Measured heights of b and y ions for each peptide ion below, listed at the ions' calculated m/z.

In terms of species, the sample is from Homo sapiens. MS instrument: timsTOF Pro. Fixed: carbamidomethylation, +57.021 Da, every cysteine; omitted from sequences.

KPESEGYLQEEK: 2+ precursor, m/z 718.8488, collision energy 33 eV
276.155 100 y(2)
442.230 46 b(4)
533.257 75 y(4)
571.272 74 b(5)
791.357 63 b(7)
809.404 34 y(6)
904.441 29 b(8)
995.468 32 y(8)
1032.500 27 b(9)
1211.543 35 y(10)
1290.585 27 b(11)
1308.595 38 y(11)

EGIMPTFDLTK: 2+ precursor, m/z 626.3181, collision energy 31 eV
248.160 15 y(2)
300.155 41 b(3)
361.245 14 y(3)
431.196 13 b(4)
476.271 20 y(4)
528.249 20 b(5)
623.340 18 y(5)
724.388 21 y(6)
821.440 100 y(7)
952.481 32 y(8)
1004.476 13 b(9)
1065.565 10 y(9)
1105.523 5 b(10)
1122.586 8 y(10)

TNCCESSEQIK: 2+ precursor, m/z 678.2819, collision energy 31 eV
376.129 92 b(3)
388.255 68 y(3)
517.298 100 y(4)
536.159 35 b(4)
604.330 51 y(5)
691.362 56 y(6)
820.405 44 y(7)
980.435 33 y(8)

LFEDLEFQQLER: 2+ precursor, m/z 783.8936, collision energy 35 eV
261.160 77 b(2)
304.162 75 y(2)
390.202 43 b(3)
417.246 65 y(3)
505.229 33 b(4)
545.304 9 y(4)
618.313 81 b(5)
673.363 60 y(5)
747.356 33 b(6)
820.431 45 y(6)
894.424 77 b(7)
949.474 100 y(7)
1062.558 54 y(8)
1177.585 68 y(9)
1306.627 13 y(10)

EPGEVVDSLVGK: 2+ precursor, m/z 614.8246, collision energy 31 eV
204.134 66 y(2)
416.287 58 y(4)
813.362 77 b(8)
926.447 100 b(9)
945.525 46 y(9)
1002.547 48 y(10)
1025.515 59 b(10)

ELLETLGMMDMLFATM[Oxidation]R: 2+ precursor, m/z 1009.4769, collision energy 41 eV
243.134 36 b(2)
322.154 20 y(2)
356.218 47 b(3)
423.202 59 y(3)
485.261 57 b(4)
494.239 65 y(4)
586.308 39 b(5)
641.308 60 y(5)
699.392 5 b(6)
754.392 100 y(6)
756.414 27 b(7)
885.432 49 y(7)
887.454 41 b(8)
1000.459 39 y(8)
1018.495 26 b(9)
1131.500 22 y(9)
1264.562 42 b(11)
1319.562 43 y(11)

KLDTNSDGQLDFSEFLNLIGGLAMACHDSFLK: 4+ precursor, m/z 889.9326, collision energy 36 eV
357.213 32 b(3)
387.685 56 b(7)(2+)
416.196 63 b(8)(2+)
480.225 35 b(9)(2+)
536.767 48 b(10)(2+)
572.304 50 b(5)
594.281 55 b(11)(2+)
659.336 40 b(6)
667.815 50 b(12)(2+)
675.321 46 y(12)(2+)
703.831 100 y(13)(2+)
711.331 40 b(13)(2+)
746.383 54 y(6)
760.373 60 y(14)(2+)
774.363 45 b(7)
775.852 35 b(14)(2+)
816.915 37 y(15)(2+)
831.384 48 b(8)
849.386 38 b(15)(2+)
873.937 42 y(16)(2+)
905.928 36 b(16)(2+)
906.414 38 y(7)
930.479 27 y(17)(2+)
959.443 24 b(9)
962.950 31 b(17)(2+)
977.451 15 y(8)
1004.013 49 y(18)(2+)
1019.492 42 b(18)(2+)
1068.534 49 y(19)(2+)
1072.527 26 b(10)
1104.545 10 b(20)(2+)
1108.491 22 y(9)
1112.050 36 y(20)(2+)
1179.529 29 y(10)
1185.585 19 y(21)(2+)
1187.554 17 b(11)
1225.116 45 b(23)(2+)
1243.098 45 y(22)(2+)
1334.622 22 b(12)
1406.656 17 y(13)

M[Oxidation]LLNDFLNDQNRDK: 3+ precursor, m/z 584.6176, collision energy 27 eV
261.127 40 b(2)
374.211 76 b(3)
445.210 82 y(7)(2+)
501.752 51 y(8)(2+)
532.284 23 y(4)
575.286 50 y(9)(2+)
632.799 70 y(10)(2+)
660.342 28 y(5)
689.821 57 y(11)(2+)
746.363 94 y(12)(2+)
750.349 57 b(6)
775.369 32 y(6)
802.905 45 y(13)(2+)
803.370 100 b(13)(2+)
889.412 56 y(7)
1002.496 14 y(8)
1149.565 24 y(9)
1264.592 24 y(10)

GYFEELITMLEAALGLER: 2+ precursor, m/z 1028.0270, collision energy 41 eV
221.092 46 b(2)
368.160 26 b(3)
417.246 38 y(3)
474.267 63 y(4)
497.203 22 b(4)
587.351 46 y(5)
626.246 33 b(5)
658.388 32 y(6)
729.425 82 y(7)
739.330 100 b(6)
852.414 46 b(7)
858.468 34 y(8)
953.461 30 b(8)
971.552 32 y(9)
1084.502 23 b(9)
1102.593 43 y(10)
1197.586 47 b(10)
1203.640 19 y(11)
1316.724 21 y(12)
1326.629 15 b(11)
1397.666 29 b(12)
1429.808 13 y(13)
1468.703 15 b(13)
1581.787 6 b(14)

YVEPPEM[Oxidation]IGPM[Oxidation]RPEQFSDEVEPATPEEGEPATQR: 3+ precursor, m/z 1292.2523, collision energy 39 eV
404.225 100 y(3)
691.831 60 y(13)(2+)
756.352 49 y(14)(2+)
975.449 5 b(8)
1032.471 50 b(9)
1113.517 34 y(10)
1295.577 28 b(22)(2+)
1432.660 6 b(12)

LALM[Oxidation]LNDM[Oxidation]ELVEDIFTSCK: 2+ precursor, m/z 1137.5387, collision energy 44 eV
394.175 81 y(3)
445.248 30 b(4)
495.223 100 y(4)
558.332 58 b(5)
642.292 95 y(5)
999.445 47 y(8)
1063.480 77 b(9)
1404.675 58 b(12)